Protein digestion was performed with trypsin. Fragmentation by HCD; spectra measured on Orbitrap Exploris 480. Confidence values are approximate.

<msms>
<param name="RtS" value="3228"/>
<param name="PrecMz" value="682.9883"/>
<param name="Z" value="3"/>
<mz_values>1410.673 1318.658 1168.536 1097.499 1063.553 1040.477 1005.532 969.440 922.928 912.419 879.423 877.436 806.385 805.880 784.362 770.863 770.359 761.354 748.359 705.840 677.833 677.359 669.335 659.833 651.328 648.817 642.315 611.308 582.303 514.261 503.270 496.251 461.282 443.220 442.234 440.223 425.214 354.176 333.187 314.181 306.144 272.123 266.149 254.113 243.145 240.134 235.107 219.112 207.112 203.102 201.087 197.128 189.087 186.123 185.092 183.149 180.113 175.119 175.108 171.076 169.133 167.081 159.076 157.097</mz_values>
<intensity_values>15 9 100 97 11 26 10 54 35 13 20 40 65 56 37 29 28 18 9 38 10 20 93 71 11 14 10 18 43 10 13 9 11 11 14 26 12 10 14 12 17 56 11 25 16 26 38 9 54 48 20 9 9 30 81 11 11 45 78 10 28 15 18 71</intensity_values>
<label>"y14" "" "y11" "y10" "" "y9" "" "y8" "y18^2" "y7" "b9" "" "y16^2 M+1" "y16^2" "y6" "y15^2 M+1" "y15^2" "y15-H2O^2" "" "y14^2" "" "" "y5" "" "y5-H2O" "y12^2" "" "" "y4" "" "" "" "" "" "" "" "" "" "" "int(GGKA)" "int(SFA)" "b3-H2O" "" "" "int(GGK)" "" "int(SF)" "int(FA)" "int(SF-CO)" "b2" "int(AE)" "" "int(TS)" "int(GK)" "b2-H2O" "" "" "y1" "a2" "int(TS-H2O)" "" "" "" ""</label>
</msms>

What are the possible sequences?
TTSFAEGGKAGAGQDSPFYR (confidence 99%)

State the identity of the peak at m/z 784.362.
m/z 784.362 is labelled y6, which refers to the last 6 residues (DSPFYR), charge 1+.

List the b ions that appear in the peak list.
b2 and b9.